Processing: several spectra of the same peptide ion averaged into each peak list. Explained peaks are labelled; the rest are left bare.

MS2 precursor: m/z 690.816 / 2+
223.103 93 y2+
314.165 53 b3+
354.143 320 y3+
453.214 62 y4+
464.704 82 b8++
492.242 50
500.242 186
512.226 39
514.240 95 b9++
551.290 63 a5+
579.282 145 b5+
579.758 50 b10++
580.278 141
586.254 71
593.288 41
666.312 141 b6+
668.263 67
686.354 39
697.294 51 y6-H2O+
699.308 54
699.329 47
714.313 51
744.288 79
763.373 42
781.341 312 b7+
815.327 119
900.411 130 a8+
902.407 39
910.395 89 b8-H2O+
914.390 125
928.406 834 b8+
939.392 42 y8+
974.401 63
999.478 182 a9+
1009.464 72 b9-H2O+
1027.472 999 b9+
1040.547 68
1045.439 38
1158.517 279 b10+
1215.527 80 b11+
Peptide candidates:
1) IAEQHSDFVMGF - 0.99
PTMs: none
Chemical formula: C62H89N15O19S
Intensity explained: 75%
Cleavages seen: 9 of 11
Residues the ladder does not order: I1-E3

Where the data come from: The sample was obtained from Zea mays. Acquired with CID fragmentation.